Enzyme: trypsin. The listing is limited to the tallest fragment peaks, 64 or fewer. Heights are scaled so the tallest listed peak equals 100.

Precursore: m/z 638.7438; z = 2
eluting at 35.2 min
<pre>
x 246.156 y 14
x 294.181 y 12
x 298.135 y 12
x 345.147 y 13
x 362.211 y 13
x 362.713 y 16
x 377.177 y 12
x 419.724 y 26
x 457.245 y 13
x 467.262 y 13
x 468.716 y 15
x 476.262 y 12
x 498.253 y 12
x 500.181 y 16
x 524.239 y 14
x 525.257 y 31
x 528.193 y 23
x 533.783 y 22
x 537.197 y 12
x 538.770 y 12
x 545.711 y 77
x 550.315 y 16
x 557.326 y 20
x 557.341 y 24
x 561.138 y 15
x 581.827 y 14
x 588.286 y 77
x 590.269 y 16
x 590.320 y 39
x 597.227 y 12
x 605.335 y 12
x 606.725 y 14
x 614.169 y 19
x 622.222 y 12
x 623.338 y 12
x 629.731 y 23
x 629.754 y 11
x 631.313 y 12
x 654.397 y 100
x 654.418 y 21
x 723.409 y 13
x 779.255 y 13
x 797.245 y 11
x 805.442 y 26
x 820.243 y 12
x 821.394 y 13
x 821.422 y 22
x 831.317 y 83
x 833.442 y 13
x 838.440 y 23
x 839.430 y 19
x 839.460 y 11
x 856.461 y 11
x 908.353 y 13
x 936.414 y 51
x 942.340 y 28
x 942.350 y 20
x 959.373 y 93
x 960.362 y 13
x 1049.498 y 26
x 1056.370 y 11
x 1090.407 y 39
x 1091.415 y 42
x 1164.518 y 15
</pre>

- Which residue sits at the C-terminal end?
  Lysine [K].

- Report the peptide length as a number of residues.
  9 amino acid residues.

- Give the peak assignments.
  294.181 y2 | 457.245 y3 | 588.286 y4 | 831.317 y5 | 959.373 y6 | 1090.407 y7 | 545.711 y7++ | 820.243 b6 | 942.350 y6-NH3 | 537.197 y7-NH3++ | 1091.415 y7 isotope

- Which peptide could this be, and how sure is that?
  GEMQY[Phospho]MYFK
Certainty: high
Next best: nothing close

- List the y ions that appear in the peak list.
  y2, y3, y4, y5, y6 and y7.